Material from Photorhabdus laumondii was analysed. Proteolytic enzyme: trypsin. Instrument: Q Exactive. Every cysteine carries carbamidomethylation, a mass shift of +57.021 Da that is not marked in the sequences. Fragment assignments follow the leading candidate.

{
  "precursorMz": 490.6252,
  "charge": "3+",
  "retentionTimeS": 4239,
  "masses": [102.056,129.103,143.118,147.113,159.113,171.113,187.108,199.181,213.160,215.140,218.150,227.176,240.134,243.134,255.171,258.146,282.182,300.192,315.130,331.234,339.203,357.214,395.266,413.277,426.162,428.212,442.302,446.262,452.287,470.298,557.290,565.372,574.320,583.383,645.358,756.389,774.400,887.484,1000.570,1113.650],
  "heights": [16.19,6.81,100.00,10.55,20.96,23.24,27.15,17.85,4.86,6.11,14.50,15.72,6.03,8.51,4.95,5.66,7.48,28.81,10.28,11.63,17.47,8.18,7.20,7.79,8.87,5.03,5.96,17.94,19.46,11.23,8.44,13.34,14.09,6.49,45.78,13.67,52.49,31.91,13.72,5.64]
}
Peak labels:
102.056 → imm(E)
129.103 → y(1)-H2O
143.118 → a(2)
147.113 → y(1)
159.113 → SV-CO internal
171.113 → b(2)
187.108 → SV internal
199.181 → LL-CO internal
213.160 → VL internal
215.140 → LE-CO internal
218.150 → y(2)
227.176 → LL internal
240.134 → b(3)-H2O
243.134 → LE internal
258.146 → b(3)
282.182 → LSV-H2O internal
300.192 → LSV internal
315.130 → AQD internal
331.234 → y(3)
339.203 → b(4)-H2O
357.214 → b(4)
413.277 → LSVL internal
428.212 → AQDL internal
442.302 → a(5)
446.262 → y(4)
452.287 → b(5)-H2O
470.298 → b(5)
557.290 → y(5)-NH3
565.372 → b(6)-H2O
574.320 → y(5)
583.383 → b(6)
645.358 → y(6)
756.389 → y(7)-H2O
774.400 → y(7)
887.484 → y(8)
1000.570 → y(9)
1113.650 → y(10)
Shortlist:
  GLSVLLLEAQDLAK (0.99)
PTMs: none; Calculated monoisotopic mass: 1468.8501 Da; Error: +2.5 ppm; Bond coverage: 12 of 13; Protein match: Glycerol-3-phosphate dehydrogenase (GPY51_18665, A0A6L9JSN5); Species: Photorhabdus laumondii; Observed mass: 1468.854 Da